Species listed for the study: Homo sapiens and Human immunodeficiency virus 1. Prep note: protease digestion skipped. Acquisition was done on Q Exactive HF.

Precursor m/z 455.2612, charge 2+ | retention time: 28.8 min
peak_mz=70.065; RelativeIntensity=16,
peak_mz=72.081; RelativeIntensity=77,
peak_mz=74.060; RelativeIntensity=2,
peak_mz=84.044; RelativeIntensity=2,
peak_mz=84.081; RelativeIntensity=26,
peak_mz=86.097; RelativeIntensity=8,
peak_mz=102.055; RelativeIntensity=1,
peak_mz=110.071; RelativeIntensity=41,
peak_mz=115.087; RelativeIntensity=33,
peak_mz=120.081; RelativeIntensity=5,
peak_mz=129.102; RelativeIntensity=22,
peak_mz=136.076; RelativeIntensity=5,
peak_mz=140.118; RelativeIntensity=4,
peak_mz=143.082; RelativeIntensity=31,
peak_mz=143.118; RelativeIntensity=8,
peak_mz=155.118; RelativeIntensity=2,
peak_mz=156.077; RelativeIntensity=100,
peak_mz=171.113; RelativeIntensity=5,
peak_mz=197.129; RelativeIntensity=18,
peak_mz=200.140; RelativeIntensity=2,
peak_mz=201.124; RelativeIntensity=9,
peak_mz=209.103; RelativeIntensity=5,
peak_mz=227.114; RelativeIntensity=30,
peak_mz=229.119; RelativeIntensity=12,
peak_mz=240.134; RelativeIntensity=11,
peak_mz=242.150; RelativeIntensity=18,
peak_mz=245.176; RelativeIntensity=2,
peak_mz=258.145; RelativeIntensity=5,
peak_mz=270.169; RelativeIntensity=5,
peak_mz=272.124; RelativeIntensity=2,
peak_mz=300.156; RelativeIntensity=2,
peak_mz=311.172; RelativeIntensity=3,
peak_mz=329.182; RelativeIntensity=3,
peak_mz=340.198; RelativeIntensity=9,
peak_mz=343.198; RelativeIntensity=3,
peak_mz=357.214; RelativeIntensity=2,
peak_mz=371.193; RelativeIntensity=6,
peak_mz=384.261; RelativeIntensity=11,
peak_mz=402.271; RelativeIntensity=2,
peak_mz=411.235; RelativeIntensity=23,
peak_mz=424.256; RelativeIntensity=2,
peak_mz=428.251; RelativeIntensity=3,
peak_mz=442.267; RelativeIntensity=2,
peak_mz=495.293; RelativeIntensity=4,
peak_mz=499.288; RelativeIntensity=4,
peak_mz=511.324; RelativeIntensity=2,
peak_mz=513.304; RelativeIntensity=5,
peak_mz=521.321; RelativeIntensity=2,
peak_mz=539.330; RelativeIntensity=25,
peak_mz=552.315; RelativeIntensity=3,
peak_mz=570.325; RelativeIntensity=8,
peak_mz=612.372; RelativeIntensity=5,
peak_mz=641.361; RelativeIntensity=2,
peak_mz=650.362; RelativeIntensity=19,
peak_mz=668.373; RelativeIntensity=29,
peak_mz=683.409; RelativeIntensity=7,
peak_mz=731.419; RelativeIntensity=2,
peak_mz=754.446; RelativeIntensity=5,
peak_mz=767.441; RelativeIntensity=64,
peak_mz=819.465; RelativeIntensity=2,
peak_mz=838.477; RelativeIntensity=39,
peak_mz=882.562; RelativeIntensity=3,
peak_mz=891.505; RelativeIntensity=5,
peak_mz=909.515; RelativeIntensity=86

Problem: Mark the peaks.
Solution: y1 +H (156.077); y2 +A (227.114); y3 +I (340.198); y4 +A (411.235); y5 +K (539.330); y5 2+ (270.169); y6 +E (668.373); y7 +V (767.441); y8 +A (838.477); b2 +AA (143.082); b3 +V (242.150); b4 +E (371.193); b5 +K (499.288); b6 +A (570.325); b7 +I (683.409); b8 +A (754.446); y2-H2O (209.103); y6-H2O (650.362); b6-H2O (552.315); a2 (115.087); a4 (343.198); p (909.515); int. AV-CO (143.118); int. AV (171.113); int. KA (200.140); int. VE-CO (201.124); int. VE (229.119); int. EK-H2O (240.134); int. EK (258.145); int. AVE (300.156); int. EKA-H2O (311.172); int. EKA (329.182); int. VEK (357.214); int. KAIA (384.261); int. AVEK (428.251); int. EKAI (442.267); imm V (72.081); imm E-H2O (84.044); imm K-NH3 (84.081); imm L/I (86.097); imm E (102.055); imm H (110.071)

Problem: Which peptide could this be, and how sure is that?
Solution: AAVEKAIAH - 99%

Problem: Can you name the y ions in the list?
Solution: y1, y2, y3, y4, y5, y6, y7 and y8.

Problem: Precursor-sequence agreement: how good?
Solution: The error is -0.1 ppm, given a calculated m/z of 455.2613.

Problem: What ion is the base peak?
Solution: The signal at m/z 156.077 corresponds to y1, namely the last residue (H), charge 1+.